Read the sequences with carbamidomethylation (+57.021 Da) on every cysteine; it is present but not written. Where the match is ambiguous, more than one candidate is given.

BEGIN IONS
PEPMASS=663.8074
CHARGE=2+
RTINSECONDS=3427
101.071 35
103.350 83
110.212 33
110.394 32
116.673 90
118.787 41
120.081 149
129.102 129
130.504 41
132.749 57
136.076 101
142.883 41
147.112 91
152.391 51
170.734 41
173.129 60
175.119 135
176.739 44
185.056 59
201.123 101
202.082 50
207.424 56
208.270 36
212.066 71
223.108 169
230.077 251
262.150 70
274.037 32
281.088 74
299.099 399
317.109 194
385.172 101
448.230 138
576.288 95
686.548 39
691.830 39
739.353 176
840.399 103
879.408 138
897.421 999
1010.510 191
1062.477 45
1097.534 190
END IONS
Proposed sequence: DNSLGTYQWSR
Estimated probability: 99%
Next best: none
PTMs: none | Chemical formula: C57H83N17O20 | Calculated mass: 1325.6000 Da | Error: +0.2 ppm | Bonds covered: 9 of 10 | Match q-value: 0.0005 | From protein: MAM and LDL-receptor class A domain-containing protein 1 (MALRD1, A0A2B4S394) | Location: 5852-5862 | Protein's organism: Stylophora pistillata
Peak assignments: 175.119 y1+ +R, 262.150 y2+ +S, 448.230 y3+ +W, 576.288 y4+ +Q, 739.353 y5+ +Y, 840.399 y6+ +T, 897.421 y7+ +G, 1010.510 y8+ +L, 1097.534 y9+ +S, 230.077 b2+ +DN, 317.109 b3+ +S, 879.408 y7-H2O+, 212.066 b2-H2O+, 299.099 b3-H2O+, 202.082 a2+, 173.129 int. SL-CO, 201.123 int. SL, 101.071 Imm-Q, 136.076 Imm-Y

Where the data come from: The biological source of the sample is Stylophora pistillata. Sample details: material: skeleton (cleaned skeletal powder); treatment: BS3 cross-linking; extract: EDTA-soluble skeletal organic matrix. Proteins were digested with trypsin. Spectrometer: Q Exactive HF.